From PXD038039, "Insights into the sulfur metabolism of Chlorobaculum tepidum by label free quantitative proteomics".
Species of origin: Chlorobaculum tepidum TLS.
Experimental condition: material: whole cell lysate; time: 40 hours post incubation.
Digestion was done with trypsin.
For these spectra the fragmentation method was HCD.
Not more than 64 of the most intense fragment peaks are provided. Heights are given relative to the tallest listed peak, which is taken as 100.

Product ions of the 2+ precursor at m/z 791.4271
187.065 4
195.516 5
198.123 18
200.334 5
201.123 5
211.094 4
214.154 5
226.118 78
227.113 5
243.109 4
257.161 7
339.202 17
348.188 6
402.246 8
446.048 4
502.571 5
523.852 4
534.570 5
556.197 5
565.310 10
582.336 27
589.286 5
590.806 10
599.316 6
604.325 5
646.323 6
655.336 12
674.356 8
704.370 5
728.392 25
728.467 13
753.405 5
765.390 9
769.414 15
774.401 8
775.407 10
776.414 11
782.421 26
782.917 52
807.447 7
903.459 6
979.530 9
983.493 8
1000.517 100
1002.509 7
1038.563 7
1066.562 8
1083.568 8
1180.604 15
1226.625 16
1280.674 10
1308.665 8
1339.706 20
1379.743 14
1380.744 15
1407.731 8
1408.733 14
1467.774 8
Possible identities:
1. PQLSRPQTASNQVR | 0.99
Chemical formula: C65H112N24O22
Calculated monoisotopic mass: 1580.8383 Da
Precursor mass error: +0.9 ppm
Explained intensity: 73%
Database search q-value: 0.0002
Protein: P840 reaction center 17 kDa protein (pscD, Q8KEP5)
Observed mass: 1580.840 Da
Cleavage: one end was not made by the enzyme
Order not shown by the fragments: P1-Q2, S4-R5
Annotation:
a2: 198.12
internal-LS: 201.12
b2: 226.12
internal-NQ: 243.11
y2-NH3: 257.16
b3: 339.20
y3: 402.25
b5-NH3: 565.31
b5: 582.34
b11 2+: 590.81
b12-NH3 2+: 646.32
y6: 674.36
b13 2+: 704.37
y7: 775.41
parent-H2O 2+: 782.42
parent-NH3 2+: 782.92
b7: 807.45
y8: 903.46
b9: 979.53
y9-NH3: 983.49
y9: 1000.52
a10: 1038.56
b10: 1066.56
b11: 1180.60
y11-NH3: 1226.63
a12: 1280.67
b12: 1308.67
y12-NH3: 1339.71
a13: 1379.74
a13 13C: 1380.74
b13: 1407.73
y13-NH3: 1467.77